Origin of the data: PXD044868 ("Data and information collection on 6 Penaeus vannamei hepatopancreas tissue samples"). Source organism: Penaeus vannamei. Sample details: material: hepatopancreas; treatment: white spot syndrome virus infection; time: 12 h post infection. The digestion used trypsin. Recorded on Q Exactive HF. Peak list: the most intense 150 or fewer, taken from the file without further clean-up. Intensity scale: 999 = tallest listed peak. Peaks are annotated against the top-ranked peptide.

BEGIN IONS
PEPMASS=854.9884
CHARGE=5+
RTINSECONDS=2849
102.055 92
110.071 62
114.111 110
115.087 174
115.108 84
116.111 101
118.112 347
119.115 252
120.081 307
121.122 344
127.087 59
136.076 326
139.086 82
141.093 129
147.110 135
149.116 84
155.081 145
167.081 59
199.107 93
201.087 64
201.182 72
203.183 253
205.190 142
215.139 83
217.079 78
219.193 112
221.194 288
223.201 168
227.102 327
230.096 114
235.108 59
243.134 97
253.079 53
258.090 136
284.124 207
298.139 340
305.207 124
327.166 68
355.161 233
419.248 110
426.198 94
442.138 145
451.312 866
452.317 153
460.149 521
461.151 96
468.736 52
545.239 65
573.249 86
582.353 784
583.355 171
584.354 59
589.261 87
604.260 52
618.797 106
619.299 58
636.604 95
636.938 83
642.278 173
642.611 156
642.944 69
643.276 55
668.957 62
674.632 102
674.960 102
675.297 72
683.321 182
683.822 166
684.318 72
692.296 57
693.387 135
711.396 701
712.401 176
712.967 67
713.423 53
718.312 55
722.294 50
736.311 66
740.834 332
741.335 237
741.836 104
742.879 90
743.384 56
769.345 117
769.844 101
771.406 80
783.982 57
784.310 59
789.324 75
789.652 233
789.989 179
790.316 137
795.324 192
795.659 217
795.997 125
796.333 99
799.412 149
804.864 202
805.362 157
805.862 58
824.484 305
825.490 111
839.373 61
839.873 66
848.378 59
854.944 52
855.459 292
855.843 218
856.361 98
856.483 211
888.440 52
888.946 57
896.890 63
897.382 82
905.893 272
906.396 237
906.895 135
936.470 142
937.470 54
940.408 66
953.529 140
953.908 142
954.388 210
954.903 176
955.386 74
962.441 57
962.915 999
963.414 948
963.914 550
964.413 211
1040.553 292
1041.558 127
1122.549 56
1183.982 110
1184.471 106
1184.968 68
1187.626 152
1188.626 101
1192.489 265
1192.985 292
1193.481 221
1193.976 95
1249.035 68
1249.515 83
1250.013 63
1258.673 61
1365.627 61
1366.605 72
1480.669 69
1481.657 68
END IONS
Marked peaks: 451.312 = y1, 582.353 = y2, 711.396 = y3, 824.484 = y4, 953.529 = y5, 1040.553 = y6, 1187.626 = y7, 1258.673 = y8, 742.879 = y10^2, 771.406 = y11^2, 888.440 = y13^2, 419.248 = b1, 799.412 = b4, 936.470 = b5, 468.736 = b5^2, 1122.549 = b6, 618.797 = b7^2, 1365.627 = b8, 683.321 = b8^2, 693.387 = y3-18, 839.373 = b12-17^2, 896.890 = b13-17^2, 953.908 = b14-17^2, 284.124 = int(GPE), 298.139 = int(PEA), 355.161 = int(AGPE), 460.149 = int(PC[Carbamidomethyl]SD), 102.055 = imm(E), 110.071 = imm(H), 136.076 = imm(Y), 114.111 = tag reporter, 115.108 = tag reporter, 116.111 = tag reporter, 118.112 = tag reporter, 119.115 = tag reporter, 121.122 = tag reporter, 452.317 = y1+i, 461.151 = int(PC[Carbamidomethyl]SD)+i, 583.355 = y2+i, 584.354 = y2+2i, 619.299 = b7^2+i, 683.822 = b8^2+i, 684.318 = b8^2+2i, 712.401 = y3+i, 743.384 = y10^2+i, 825.490 = y4+i, 839.873 = b12-17^2+i, 888.946 = y13^2+i, 937.470 = b5+i, 1041.558 = y6+i, 1188.626 = y7+i
Putative peptide: [iTRAQ8plex]-NWGHHWNENGASDNPC[Carbamidomethyl]SDIYAGPEAFSEIEMK[iTRAQ8plex] (confident)
Mods: an iTRAQ 8-plex tag on the N-terminus, carbamidomethylation on C16 and an iTRAQ 8-plex tag on K32
Molecular formula: C172[13C]14H268N50[15N]2O60S2
Intensity explained: 39%
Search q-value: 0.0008
Precursor neutral mass: 4269.906 Da
Residues whose order the peaks leave open: W2-H4, N9-I19, Y20-A21, P23-E24